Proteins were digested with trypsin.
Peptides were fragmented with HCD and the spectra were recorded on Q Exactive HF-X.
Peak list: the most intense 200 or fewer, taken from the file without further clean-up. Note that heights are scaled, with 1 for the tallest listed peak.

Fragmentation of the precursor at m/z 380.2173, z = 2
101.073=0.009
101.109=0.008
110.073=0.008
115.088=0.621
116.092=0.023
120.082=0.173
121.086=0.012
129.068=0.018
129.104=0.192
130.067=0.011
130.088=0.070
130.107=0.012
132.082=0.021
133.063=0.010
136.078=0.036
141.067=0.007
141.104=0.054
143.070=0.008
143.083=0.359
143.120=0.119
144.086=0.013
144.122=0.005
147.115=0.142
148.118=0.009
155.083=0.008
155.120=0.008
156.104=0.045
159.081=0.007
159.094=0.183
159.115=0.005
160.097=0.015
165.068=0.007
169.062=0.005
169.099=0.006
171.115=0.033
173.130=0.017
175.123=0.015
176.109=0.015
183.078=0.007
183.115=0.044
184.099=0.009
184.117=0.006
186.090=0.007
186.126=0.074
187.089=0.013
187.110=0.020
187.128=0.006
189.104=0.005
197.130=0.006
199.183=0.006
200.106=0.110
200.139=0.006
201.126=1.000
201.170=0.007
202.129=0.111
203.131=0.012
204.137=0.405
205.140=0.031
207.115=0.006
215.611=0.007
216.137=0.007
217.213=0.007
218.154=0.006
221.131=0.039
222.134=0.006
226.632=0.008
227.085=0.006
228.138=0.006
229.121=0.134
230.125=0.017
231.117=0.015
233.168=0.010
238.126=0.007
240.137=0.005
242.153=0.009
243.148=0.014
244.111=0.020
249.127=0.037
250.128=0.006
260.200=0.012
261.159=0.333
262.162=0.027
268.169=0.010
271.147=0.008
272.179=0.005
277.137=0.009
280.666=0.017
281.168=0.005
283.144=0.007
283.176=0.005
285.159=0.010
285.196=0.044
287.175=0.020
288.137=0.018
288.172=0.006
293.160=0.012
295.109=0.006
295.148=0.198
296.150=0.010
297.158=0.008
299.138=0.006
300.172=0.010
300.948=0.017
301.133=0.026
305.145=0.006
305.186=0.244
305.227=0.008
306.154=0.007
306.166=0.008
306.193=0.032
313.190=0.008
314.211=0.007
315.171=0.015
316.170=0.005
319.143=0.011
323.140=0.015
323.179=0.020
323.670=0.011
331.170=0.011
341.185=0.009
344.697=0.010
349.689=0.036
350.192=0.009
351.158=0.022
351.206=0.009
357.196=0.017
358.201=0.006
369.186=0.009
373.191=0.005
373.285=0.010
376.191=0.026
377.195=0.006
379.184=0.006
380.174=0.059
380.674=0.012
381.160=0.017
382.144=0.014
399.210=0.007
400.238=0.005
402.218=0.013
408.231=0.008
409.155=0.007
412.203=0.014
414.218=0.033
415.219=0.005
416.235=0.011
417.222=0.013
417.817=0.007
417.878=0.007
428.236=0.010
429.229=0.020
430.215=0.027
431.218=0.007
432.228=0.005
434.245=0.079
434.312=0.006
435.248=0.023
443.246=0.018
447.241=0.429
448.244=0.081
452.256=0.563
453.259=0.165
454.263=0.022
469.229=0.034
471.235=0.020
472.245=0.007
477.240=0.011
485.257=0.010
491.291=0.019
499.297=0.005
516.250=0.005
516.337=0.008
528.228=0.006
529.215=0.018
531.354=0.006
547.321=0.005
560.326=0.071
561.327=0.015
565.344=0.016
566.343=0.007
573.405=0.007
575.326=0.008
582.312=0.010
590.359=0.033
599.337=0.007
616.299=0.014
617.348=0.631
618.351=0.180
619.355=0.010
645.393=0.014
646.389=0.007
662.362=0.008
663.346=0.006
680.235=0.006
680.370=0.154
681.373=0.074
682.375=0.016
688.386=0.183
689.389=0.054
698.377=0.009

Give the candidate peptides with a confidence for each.
  AAGLWGGK, probability 0.99

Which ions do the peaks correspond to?
147.115 y1; 204.137 y2; 261.159 y3; 447.241 y4; 560.326 y5; 280.666 y5++; 617.348 y6; 688.386 y7; 344.697 y7++; 143.083 b2; 200.106 b3; 313.190 b4; 129.104 y1-H2O; 130.088 y1-NH3; 186.126 y2-H2O; 187.110 y2-NH3; 243.148 y3-H2O; 429.229 y4-H2O; 430.215 y4-NH3; 215.611 y4-NH3++; 115.088 a2; 285.196 a4; 101.073 internal-AG-CO; 129.068 internal-AG; 143.120 internal-GL-CO; 171.115 internal-GL; 242.153 internal-AGL; 244.111 internal-WG; 272.179 internal-LW-CO; 300.172 internal-LW; 301.133 internal-WGG; 357.196 internal-GLW; 414.218 internal-GLWG; 428.236 internal-AGLW; 101.109 K immonium; 159.094 W immonium; 116.092 a2 13C; 130.107 y1-H2O 13C; 144.086 b2 13C; 144.122 internal-GL-CO 13C; 148.118 y1 13C; 160.097 W immonium 13C; 187.128 y2-H2O 13C; 205.140 y2 13C; 262.162 y3 13C; 281.168 y5++ 13C; 358.201 internal-GLW 13C; 415.219 internal-GLWG 13C; 431.218 y4-NH3 13C; 448.244 y4 13C; 561.327 y5 13C; 618.351 y6 13C; 619.355 y6 13C2; 689.389 y7 13C

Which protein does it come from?
Peptide ABC transporter substrate-binding protein (KII88_05390, A0AB35FZ25, Leuconostoc gelidum), residues 23 to 30; the same sequence is also encoded elsewhere (other genes: 1).

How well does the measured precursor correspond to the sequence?
m/z calculated: 380.2110. Resulting error: +16.5 ppm.

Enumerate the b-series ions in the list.
b2, b3 and b4.